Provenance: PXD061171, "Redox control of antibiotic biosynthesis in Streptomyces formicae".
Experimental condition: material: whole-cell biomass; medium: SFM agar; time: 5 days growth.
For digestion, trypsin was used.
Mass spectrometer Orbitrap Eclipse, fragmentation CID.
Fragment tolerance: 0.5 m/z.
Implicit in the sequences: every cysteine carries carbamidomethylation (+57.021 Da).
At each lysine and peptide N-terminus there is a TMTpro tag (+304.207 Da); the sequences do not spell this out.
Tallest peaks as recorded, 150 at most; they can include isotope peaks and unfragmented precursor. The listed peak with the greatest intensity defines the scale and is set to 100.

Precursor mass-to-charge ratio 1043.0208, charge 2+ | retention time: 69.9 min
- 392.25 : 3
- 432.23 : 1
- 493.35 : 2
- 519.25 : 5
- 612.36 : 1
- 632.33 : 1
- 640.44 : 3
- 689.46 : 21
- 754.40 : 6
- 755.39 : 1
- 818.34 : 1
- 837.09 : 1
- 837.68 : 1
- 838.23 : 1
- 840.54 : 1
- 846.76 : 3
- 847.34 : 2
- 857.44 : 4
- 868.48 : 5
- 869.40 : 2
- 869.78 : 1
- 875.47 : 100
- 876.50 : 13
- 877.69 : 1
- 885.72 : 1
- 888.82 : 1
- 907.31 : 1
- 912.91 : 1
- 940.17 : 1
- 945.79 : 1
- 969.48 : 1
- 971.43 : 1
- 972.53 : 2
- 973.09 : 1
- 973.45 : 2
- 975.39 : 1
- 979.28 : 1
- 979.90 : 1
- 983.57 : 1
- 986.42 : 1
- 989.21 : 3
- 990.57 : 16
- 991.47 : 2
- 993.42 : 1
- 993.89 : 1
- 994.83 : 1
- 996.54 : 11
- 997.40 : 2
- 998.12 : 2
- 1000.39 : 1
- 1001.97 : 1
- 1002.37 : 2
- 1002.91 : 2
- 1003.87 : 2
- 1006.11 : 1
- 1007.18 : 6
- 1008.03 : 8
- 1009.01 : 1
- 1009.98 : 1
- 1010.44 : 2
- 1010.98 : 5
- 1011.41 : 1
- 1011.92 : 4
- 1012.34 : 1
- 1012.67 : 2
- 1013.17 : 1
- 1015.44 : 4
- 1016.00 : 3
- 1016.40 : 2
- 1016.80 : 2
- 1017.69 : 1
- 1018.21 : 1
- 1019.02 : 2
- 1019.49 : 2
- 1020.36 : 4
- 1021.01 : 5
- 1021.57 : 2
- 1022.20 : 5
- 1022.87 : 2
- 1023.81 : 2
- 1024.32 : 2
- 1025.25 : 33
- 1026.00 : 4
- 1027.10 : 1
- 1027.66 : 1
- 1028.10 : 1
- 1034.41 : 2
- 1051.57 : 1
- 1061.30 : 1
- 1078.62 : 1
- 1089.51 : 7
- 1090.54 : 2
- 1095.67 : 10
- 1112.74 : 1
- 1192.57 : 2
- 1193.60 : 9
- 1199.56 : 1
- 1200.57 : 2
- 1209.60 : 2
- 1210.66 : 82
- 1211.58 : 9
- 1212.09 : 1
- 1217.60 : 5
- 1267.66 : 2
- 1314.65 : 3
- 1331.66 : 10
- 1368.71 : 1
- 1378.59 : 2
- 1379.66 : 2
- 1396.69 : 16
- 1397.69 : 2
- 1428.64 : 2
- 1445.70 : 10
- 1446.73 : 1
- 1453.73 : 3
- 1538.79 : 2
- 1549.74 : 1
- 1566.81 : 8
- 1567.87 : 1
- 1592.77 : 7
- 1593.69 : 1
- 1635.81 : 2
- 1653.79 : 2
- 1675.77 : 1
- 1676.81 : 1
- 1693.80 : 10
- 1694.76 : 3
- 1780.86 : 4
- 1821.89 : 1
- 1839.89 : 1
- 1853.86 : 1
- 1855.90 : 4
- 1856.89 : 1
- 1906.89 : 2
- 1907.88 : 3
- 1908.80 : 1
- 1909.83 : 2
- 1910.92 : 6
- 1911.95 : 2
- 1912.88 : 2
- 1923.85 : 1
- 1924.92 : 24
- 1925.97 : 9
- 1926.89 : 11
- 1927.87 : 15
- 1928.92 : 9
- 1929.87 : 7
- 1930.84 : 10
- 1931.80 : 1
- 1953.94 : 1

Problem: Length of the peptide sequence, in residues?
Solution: The peptide is 16 residues long.

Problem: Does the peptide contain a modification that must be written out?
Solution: No, none to report.

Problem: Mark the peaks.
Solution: 519.25 y4, 689.46 y6 +GI, 875.47 y8 +GE, 990.57 y9 +D, 1089.51 y10 +V, 1217.60 y11 +Q, 1331.66 y12 +N, 1445.70 y13 +N, 1592.77 y14 +F, 1693.80 y15 +T, 392.25 b1 +S, 493.35 b2 +T, 640.44 b3 +F, 754.40 b4 +N, 868.48 b5 +N, 996.54 b6 +Q, 1095.67 b7 +V, 1210.66 b8 +D, 1396.69 b10 +GE, 1453.73 b11 +G, 1566.81 b12 +I, 1653.79 b13 +S, 1910.92 b15 +WA, 857.44 y8-H2O, 1200.57 y11-NH3, 1314.65 y12-NH3, 1192.57 b8-H2O, 1193.60 b8-NH3, 1378.59 b10-H2O, 755.39 b4+i, 869.40 b5+i, 876.50 y8+i, 991.47 y9+i, 997.40 b6+i, 1090.54 y10+i, 1211.58 b8+i, 1397.69 b10+i, 1446.73 y13+i, 1567.87 b12+i, 1593.69 y14+i, 1694.76 y15+i, 1911.95 b15+i

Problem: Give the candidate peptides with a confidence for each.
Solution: STFNNQVDGEGISWAR
Confidence: 99%
Could also be: n/a

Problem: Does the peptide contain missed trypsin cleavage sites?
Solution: None.

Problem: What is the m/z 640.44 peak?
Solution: At m/z 640.44: b3, corresponding to the first 3 residues (STF), charge 1+.

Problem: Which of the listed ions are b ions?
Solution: b1, b2, b3, b4, b5, b6, b7, b8, b10, b11, b12, b13 and b15.